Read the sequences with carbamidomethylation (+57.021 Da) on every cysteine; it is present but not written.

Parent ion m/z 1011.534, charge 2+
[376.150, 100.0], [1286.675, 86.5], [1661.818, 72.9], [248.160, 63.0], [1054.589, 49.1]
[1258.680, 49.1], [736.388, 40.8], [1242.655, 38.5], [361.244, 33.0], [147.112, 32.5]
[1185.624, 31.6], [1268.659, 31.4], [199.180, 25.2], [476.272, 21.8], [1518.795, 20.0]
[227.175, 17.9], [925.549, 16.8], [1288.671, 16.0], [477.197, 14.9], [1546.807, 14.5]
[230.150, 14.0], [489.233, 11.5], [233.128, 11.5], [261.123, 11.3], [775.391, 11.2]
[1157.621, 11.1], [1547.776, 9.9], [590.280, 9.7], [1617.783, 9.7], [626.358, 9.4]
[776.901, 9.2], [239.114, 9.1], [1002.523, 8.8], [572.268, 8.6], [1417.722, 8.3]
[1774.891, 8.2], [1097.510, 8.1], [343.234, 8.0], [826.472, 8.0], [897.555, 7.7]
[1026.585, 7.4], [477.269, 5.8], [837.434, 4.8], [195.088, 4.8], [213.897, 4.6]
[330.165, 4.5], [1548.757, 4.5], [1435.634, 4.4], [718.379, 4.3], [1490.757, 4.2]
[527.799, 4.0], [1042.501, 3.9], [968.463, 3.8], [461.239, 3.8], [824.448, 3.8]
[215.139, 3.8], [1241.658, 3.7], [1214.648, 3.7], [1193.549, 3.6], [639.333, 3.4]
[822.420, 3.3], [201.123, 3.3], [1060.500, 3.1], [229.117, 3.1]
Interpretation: ILAGDRVTVEMTPYDLTK (prob. 99%)
Theoretical neutral mass: 2021.0503 Da | Bond coverage: 13 of 17 | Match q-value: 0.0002 | Measured neutral mass: 2021.053 Da | Residues whose order the peaks leave open: A3-D5, V7-T8
Assignments: 147.112: y1, 199.180: a2, 201.123: internal-VT, 215.139: internal-LT, 227.175: b2, 229.117: internal-VE, 230.150: y2-H2O, 233.128: internal-PY-CO, 248.160: y2, 261.123: internal-PY, 330.165: internal-TVE, 343.234: y3-H2O, 361.244: y3, 376.150: internal-PYD, 476.272: y4, 477.197: internal-TPYD, 489.233: internal-PYDL, 527.799: b10++, 590.280: y10-NH3++, 626.358: b6, 639.333: y5, 718.379: y6-H2O, 736.388: y6, 776.901: y13++, 822.420: b15-H2O++, 826.472: b8, 837.434: y7, 897.555: a9, 925.549: b9, 968.463: y8, 1002.523: parent-H2O++, 1054.589: b10, 1097.510: y9, 1185.624: b11, 1258.680: a12, 1268.659: b12-H2O, 1286.675: b12, 1518.795: a14, 1546.807: b14, 1661.818: b15, 1774.891: b16

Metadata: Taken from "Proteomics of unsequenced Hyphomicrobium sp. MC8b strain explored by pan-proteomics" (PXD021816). organism=Hyphomicrobium sp. MC8b. Sample conditions: strain: MC8b; material: cells; medium: mineral minimal medium; time: exponential phase; genome: PRJEB40967. Protease: trypsin. Mass spectrometer used: Q Exactive HF.